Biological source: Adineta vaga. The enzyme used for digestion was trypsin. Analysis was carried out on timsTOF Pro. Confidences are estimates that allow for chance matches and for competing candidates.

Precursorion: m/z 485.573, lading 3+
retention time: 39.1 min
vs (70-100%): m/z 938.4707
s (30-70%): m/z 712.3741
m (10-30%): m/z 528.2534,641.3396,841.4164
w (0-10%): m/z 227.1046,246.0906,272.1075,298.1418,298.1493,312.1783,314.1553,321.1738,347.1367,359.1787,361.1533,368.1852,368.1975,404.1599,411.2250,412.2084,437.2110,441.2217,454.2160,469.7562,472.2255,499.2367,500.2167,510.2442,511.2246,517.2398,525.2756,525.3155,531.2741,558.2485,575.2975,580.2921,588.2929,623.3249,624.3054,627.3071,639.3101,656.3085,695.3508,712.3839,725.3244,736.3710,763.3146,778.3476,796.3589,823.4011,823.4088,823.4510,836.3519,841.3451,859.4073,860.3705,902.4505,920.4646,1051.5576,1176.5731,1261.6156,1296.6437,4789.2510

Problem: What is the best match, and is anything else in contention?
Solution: GTMNIPEALSEHR
Posterior probability: 0.99
Alternative assignments: none

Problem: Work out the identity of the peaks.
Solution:
int PE: 227.1046
int MN: 246.0906
b3-H2O: 272.1075
int PEA: 298.1418
y2: 312.1783
y5²⁺: 321.1738
int TMN: 347.1367
b4: 404.1599
int IPEA: 411.2250
y7-H2O²⁺: 412.2084
y3: 441.2217
b5-H2O: 499.2367
b5-NH3: 500.2167
y4-H2O: 510.2442
y4-NH3: 511.2246
b5: 517.2398
y4: 528.2534
y5-H2O: 623.3249
y5-NH3: 624.3054
y5: 641.3396
y6-NH3: 695.3508
y6: 712.3741
b7-H2O: 725.3244
b8-H2O: 796.3589
y7-H2O: 823.4088
y7: 841.4164
y8-H2O: 920.4646
y8: 938.4707
y9: 1051.5576
y11: 1296.6437